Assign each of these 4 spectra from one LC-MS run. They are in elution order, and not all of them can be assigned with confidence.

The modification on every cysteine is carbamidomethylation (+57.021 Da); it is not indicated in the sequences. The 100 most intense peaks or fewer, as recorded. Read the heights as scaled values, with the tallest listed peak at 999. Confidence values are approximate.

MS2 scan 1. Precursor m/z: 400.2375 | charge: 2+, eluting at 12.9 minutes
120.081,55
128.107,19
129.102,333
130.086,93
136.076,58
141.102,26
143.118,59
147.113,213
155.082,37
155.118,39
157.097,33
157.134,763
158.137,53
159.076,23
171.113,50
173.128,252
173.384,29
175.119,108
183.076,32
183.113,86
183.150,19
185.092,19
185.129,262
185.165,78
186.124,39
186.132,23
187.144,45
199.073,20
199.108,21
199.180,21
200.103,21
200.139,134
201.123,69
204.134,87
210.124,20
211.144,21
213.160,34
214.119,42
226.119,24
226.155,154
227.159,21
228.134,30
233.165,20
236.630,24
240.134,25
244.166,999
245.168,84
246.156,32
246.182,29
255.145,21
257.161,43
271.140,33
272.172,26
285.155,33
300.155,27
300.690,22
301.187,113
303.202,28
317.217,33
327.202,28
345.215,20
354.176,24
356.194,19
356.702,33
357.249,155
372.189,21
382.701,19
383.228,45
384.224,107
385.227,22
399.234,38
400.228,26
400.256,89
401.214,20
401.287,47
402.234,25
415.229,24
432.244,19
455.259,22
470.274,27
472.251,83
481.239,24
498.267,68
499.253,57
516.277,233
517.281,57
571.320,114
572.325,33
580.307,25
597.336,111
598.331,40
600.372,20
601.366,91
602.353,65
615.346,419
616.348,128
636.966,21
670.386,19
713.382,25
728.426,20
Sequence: ALVNGTPK (confidence 98%)
Mass error: +0.6 ppm
Cleavages seen: 7 of 7
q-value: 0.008
Residues the ladder does not order: none
What each peak is:
| m/z | ion |
|---|---|
| 147.113 | y1 |
| 244.166 | y2 |
| 345.215 | y3 |
| 402.234 | y4 |
| 516.277 | y5 |
| 615.346 | y6 |
| 728.426 | y7 |
| 185.129 | b2 |
| 455.259 | b5 |
| 129.102 | y1-H2O |
| 130.086 | y1-NH3 |
| 226.155 | y2-H2O |
| 327.202 | y3-H2O |
| 384.224 | y4-H2O |
| 498.267 | y5-H2O |
| 499.253 | y5-NH3 |
| 597.336 | y6-H2O |
| 157.134 | a2 |
| 159.076 | internal-GT |
| 171.113 | internal-TP-CO |
| 185.165 | internal-LV-CO |
| 186.124 | internal-VN-CO |
| 199.108 | internal-TP |
| 213.160 | internal-LV |
| 214.119 | internal-VN |
| 271.140 | internal-VNG |
| 372.189 | internal-VNGT |
| 158.137 | a2+i |
| 186.132 | b2+i |
| 227.159 | y2-H2O+i |
| 245.168 | y2+i |
| 385.227 | y4-H2O+i |
| 517.281 | y5+i |
| 616.348 | y6+i |

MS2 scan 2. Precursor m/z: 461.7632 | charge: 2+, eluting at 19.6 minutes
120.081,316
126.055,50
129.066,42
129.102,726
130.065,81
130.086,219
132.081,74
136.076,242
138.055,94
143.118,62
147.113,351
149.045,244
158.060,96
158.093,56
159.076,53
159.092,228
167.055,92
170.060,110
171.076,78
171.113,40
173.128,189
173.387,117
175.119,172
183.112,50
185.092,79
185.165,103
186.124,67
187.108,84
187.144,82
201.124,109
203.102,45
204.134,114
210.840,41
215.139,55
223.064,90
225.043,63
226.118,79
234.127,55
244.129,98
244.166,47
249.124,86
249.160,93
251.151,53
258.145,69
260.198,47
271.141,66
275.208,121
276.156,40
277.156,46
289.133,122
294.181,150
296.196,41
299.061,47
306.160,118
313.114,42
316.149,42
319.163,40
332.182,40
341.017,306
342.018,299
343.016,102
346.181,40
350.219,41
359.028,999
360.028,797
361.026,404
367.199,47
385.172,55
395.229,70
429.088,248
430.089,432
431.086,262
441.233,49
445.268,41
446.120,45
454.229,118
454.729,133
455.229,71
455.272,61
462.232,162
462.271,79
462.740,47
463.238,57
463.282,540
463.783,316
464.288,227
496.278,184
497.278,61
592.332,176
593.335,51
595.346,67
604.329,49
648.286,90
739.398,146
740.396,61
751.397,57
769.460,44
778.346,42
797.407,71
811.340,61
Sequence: unidentified

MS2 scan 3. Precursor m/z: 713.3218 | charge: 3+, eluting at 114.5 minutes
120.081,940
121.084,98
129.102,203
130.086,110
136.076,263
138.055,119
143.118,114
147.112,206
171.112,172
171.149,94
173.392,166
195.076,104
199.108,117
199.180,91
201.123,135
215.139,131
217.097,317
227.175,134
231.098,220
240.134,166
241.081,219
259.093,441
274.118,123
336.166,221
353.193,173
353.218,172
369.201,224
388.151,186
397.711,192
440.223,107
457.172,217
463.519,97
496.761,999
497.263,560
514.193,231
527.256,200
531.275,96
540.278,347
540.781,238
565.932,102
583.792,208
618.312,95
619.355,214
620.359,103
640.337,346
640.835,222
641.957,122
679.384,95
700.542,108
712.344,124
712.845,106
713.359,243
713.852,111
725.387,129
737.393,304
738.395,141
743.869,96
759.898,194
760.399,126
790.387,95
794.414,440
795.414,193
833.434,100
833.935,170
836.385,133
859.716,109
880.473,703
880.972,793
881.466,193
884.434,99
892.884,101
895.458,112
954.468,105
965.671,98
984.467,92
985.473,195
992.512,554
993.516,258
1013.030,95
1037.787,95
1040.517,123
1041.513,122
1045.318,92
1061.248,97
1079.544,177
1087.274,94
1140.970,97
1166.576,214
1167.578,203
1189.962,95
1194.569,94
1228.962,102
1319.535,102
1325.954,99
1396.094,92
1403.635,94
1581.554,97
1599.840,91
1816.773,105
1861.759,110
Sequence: not identified

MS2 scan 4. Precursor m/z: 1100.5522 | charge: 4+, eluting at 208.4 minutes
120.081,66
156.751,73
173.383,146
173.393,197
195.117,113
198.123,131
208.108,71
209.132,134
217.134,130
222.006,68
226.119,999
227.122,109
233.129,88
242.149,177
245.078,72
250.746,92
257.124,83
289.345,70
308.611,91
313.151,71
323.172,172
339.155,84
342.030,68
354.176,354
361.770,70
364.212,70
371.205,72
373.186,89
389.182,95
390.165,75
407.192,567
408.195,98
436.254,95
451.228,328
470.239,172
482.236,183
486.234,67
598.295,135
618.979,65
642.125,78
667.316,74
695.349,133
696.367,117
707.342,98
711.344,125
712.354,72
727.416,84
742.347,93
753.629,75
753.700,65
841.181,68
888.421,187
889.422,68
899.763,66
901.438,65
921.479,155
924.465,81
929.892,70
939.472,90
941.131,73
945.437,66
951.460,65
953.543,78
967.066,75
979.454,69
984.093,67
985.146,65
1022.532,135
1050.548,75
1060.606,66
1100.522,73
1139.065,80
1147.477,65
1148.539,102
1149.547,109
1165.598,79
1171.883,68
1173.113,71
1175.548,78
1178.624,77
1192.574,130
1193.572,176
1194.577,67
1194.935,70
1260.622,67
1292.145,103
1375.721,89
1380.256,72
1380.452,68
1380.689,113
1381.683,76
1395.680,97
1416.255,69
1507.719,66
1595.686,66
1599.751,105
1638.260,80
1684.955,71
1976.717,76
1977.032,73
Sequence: unassigned

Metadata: Label-free metaproteomics of stool microbes from healthy volunteers and ulcerative colitis patients, run in parallel with 16S rRNA sequencing, to find proteins differing between the groups. A subset of samples was also enriched with a biotinylated fluorophosphonate probe to profile active serine hydrolases. Proteolysis: trypsin. Which instrument and fragmentation? Orbitrap Fusion and HCD.